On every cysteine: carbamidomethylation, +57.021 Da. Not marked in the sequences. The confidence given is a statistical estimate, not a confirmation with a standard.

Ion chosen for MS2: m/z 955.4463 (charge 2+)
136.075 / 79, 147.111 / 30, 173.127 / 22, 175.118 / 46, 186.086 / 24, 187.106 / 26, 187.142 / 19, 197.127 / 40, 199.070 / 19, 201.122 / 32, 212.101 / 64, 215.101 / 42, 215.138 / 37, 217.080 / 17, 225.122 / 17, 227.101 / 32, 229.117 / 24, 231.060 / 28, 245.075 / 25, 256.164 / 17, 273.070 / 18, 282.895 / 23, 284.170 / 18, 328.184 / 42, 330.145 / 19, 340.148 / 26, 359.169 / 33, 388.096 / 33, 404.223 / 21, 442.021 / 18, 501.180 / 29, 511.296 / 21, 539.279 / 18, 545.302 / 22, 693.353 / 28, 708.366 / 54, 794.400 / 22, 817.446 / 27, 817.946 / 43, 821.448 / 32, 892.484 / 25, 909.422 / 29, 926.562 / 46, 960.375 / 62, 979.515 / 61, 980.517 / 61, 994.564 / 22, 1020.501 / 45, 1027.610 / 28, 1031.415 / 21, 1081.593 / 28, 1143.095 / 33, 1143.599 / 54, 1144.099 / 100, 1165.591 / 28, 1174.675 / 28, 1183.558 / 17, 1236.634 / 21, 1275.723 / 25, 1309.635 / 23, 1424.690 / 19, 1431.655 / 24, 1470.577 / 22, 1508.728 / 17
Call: EIDENGSWSAIYQEIR
Certainty: 99%
Modified residues: none | Elemental formula: C83H124N22O30 | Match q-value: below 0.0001 | Protein match: Tyrosine-protein phosphatase non-receptor type (PTPN1, A0A671U7W7) | Residues: 7-22 | Organism: Sparus aurata | Measured neutral mass: 1908.878 Da | Order not shown by the fragments: E1-N5, G6-S7, Q13-I15
Annotation: immonium Y = 136.075 | y1 = 175.118 | a2 = 215.138 | b2-H2O = 225.122 | b3-H2O = 340.148 | y4 = 545.302 | y5 = 708.366 | y6 = 821.448 | y7 = 892.484 | y8 = 979.515 | y8+i = 980.517 | y9 = 1165.591 | y11 = 1309.635

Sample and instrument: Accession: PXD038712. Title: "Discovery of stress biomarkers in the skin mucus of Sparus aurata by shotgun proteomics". Sample: Sparus aurata. Recorded for this sample: material: skin mucus; treatment: hypoxia. Proteolytic enzyme: trypsin. The measurements were made on Q Exactive.